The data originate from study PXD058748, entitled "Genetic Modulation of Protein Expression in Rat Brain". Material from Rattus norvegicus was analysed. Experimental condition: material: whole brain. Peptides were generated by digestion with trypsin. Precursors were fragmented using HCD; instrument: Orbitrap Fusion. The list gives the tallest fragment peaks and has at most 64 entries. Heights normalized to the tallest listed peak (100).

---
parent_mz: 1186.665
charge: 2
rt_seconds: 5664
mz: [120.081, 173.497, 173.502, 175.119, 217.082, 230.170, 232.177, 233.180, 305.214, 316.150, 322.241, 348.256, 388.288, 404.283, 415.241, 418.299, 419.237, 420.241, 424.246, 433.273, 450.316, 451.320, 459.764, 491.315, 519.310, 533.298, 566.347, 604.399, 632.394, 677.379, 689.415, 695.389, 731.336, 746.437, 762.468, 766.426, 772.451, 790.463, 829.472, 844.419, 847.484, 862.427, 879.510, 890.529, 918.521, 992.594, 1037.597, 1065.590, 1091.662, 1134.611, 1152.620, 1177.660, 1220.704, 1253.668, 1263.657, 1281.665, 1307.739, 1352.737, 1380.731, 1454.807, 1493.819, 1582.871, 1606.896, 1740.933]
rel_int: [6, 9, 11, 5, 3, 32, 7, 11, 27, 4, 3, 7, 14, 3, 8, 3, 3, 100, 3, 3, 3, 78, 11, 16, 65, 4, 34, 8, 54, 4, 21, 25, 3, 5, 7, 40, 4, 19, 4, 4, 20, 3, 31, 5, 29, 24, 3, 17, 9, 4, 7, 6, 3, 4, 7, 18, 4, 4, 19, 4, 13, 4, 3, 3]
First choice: [+304.2071]-DVLGTGAFSEVILAEDK[+304.2071]
Certainty: very strong, 99%
Alternative assignments: n/a
PTMs: a TMTpro tag on the N-terminus and a TMTpro tag on K17
Chemical formula: C94[13C]14H176N20[15N]4O34
Explained intensity: 83%
Bonds covered: 16 of 16
From protein: Calcium/calmodulin-dependent protein kinase type 1 (Camk1, Q63450)
Taxon: Rattus norvegicus
Neutral mass: 2371.315 Da
Peak annotations: imm. F at 120.081, SE internal at 217.082, intact tag at 305.214, SEV internal at 316.150, b1 at 420.241, y1 at 451.320, a2 at 491.315, b2 at 519.310, y2 at 566.347, a3 at 604.399, b3 at 632.394, y3-H2O at 677.379, b4 at 689.415, y3 at 695.389, a5 at 762.468, y4 at 766.426, b5-H2O at 772.451, b5 at 790.463, b6-H2O at 829.472, b6 at 847.484, y5 at 879.510, a7 at 890.529, b7 at 918.521, y6 at 992.594, a8 at 1037.597, b8 at 1065.590, y7 at 1091.662, b9-H2O at 1134.611, b9 at 1152.620, p-H2O^2 at 1177.660, y8 at 1220.704, a10 at 1253.668, b10-H2O at 1263.657, b10 at 1281.665, y9 at 1307.739, a11 at 1352.737, b11 at 1380.731, y10 at 1454.807, b12 at 1493.819, y12 at 1582.871, b13 at 1606.896, y14 at 1740.933